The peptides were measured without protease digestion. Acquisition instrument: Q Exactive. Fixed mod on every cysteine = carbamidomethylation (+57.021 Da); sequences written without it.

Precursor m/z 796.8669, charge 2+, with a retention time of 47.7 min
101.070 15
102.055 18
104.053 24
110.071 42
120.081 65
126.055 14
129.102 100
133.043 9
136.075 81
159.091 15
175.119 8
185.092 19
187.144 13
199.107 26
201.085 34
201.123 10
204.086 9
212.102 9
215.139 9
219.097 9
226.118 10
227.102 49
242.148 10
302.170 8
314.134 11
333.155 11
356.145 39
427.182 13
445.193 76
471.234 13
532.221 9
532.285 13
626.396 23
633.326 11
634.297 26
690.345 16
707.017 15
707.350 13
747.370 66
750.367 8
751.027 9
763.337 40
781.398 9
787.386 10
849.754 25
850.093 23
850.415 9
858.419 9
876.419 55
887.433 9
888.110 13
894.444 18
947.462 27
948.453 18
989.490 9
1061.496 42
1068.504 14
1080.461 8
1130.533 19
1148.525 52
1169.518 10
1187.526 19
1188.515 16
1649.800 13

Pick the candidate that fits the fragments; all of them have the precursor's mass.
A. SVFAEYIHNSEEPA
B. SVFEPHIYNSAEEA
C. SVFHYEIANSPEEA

Final answer: C, SVFHYEIANSPEEA. Ion matches (b and y): 6 for A, 2 for B and 10 for C.

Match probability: 0.99
Marked peaks:
219.097: y2
445.193: y4
532.221: y5
471.234: b4
634.297: b5
763.337: b6
876.419: b7
947.462: b8
1061.496: b9
1148.525: b10
201.085: y2-H2O
427.182: y4-H2O
858.419: b7-H2O
1130.533: b10-H2O
185.092: internal SP
199.107: internal PE-CO
227.102: internal PE
314.134: internal SPE
356.145: internal PEE
102.055: Imm-E
110.071: Imm-H
120.081: Imm-F
136.075: Imm-Y